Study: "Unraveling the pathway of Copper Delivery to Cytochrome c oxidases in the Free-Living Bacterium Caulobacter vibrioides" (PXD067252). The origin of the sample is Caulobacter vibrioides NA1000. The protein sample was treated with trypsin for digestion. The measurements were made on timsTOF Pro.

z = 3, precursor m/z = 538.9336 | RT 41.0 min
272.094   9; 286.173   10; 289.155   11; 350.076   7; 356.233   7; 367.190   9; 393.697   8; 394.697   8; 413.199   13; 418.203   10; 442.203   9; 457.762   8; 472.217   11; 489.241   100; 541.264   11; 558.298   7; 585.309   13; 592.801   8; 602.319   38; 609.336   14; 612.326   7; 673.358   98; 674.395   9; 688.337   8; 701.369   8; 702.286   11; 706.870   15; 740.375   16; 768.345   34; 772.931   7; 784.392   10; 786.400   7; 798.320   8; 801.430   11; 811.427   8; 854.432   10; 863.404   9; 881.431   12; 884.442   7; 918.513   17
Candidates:
1) KAGPC(cam)EEVAAELNAR | toss-up
2) KAGPC(cam)EEVAALENAR | long shot
The peaks leave doubt about the order of one residue pair.
Assignments, assuming the first:
272.094   9 <?>; 286.173   10 <?>; 289.155   11 <?>; 350.076   7 <?>; 356.233   7 <?>; 367.190   9 <?>; 393.697   8 <?>; 394.697   8 <?>; 413.199   13 <?>; 418.203   10 <?>; 442.203   9 <?>; 457.762   8 <?>; 472.217   11 <?>; 489.241   100 <?>; 541.264   11 <?>; 558.298   7 <?>; 585.309   13 <y(5)-17>; 592.801   8 <?>; 602.319   38 <y(5)>; 609.336   14 <?>; 612.326   7 <?>; 673.358   98 <y(6)>; 674.395   9 <?>; 688.337   8 <?>; 701.369   8 <?>; 702.286   11 <?>; 706.870   15 <?>; 740.375   16 <?>; 768.345   34 <?>; 772.931   7 <?>; 784.392   10 <?>; 786.400   7 <?>; 798.320   8 <?>; 801.430   11 <?>; 811.427   8 <?>; 854.432   10 <?>; 863.404   9 <?>; 881.431   12 <?>; 884.442   7 <?>; 918.513   17 <?>